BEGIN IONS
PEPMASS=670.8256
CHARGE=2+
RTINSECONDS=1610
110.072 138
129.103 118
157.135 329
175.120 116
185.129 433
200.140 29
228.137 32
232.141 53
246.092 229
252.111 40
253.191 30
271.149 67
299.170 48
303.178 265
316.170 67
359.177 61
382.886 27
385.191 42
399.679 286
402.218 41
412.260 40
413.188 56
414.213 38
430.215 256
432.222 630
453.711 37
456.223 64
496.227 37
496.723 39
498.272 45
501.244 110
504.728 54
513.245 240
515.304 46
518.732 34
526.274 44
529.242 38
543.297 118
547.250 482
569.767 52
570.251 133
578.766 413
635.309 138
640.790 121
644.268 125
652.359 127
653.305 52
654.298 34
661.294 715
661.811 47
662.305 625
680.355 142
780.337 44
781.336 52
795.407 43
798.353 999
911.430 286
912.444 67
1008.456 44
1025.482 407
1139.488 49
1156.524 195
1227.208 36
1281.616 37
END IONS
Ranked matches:
1) ALMNLHNN[+0.9840]EAGR | high
Calculated monoisotopic mass: 1339.6303 Da; Matched intensity: 89%; Source protein: Protein Wnt-4 (WNT4, P56705); Organism: Homo sapiens; Neutral mass: 1339.637 Da; Order not fixed by the main ion series: none
Peaks accounted for:
798.353  y7
661.294  y6
432.222  y4
662.305  prec-NH3^2
547.250  y5
185.129  b2
578.766  y10^2
1025.482  y9
157.135  a2
399.679  y7^2
911.430  y8
303.178  y3
430.215  b4
513.245  y9^2
246.092  int MN
1156.524  y10
680.355  b6
110.072  imm(H)
635.309  y11^2
570.251  y10-NH3^2
652.359  a6
644.268  y6-NH3
543.297  b5
175.120  y1
316.170  b3
456.223  y8^2
359.177  int LMN
413.188  b4-NH3
504.728  y9-NH3^2
232.141  y2
569.767  y10-H2O^2
781.336  y7-NH3
1139.488  y10-NH3
515.304  a5
526.274  b5-NH3
1008.456  y9-NH3
780.337  y7-H2O
402.218  a4
252.111  int HN
414.213  y4-H2O
529.242  y5-H2O
228.137  int NL
200.140  int NL-CO

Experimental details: Sample species: Homo sapiens. The sample was digested using trypsin. Dissociation method: HCD.